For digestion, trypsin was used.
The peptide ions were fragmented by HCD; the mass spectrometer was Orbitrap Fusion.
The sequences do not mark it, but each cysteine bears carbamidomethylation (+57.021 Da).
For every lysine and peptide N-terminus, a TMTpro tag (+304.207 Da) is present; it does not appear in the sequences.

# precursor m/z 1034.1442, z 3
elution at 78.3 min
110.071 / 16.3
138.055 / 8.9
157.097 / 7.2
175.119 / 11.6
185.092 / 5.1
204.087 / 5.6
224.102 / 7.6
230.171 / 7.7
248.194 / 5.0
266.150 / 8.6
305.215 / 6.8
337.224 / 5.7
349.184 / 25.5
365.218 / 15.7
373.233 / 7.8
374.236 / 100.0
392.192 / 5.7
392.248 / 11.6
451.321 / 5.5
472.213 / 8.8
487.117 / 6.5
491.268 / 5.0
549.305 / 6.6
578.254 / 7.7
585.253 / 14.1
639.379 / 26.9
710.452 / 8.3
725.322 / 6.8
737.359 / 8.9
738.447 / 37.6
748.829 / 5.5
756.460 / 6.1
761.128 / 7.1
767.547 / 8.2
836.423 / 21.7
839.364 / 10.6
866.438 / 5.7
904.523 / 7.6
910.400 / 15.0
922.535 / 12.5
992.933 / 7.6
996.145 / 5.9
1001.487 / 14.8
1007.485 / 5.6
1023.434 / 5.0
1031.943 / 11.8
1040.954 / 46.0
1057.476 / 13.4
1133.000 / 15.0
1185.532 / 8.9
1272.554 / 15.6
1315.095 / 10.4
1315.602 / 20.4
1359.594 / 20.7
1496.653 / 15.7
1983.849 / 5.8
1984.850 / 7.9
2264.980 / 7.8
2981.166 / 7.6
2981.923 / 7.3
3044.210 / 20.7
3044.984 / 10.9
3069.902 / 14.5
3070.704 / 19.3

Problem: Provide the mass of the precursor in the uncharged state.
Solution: That works out to 3099.411 Da: (m/z − 1.00728) × 3.

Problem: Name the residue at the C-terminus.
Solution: Arginine, i.e. R.

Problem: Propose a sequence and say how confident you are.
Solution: S[+79.9663]PPAVPSPPSSTDHSSQFANFNDSSR, 99%

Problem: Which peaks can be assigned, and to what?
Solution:
110.071	immonium H
157.097	internal PS-CO
175.119	y1
185.092	internal PS
266.150	internal PPA
305.215	cleaved tag
349.184	y3
365.218	internal PPAV
472.213	b1
549.305	internal PPAVPS
578.254	y5
585.253	internal PPSSTD
639.379	b4-H3PO4
725.322	y6
737.359	b4
738.447	b5-H3PO4
748.829	y13++
836.423	b5
839.364	y7
910.400	y8
922.535	b7-H3PO4
1001.487	parent-H3PO4+++
1031.943	y19-H2O++
1040.954	y19++
1057.476	y9
1133.000	y21++
1185.532	y10
1272.554	y11
1315.095	y25++
1315.602	y25++ isotope
1359.594	y12
1496.653	y13
1983.849	y18
1984.850	y18 isotope
2264.980	y21

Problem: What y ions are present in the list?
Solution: y1, y3, y5, y6, y7, y8, y9, y10, y11, y12, y13, y18, y19, y21 and y25.

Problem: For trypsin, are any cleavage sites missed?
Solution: None.

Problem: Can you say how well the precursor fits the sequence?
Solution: Compared with the calculated m/z (1034.1371), the error amounts to +6.8 ppm.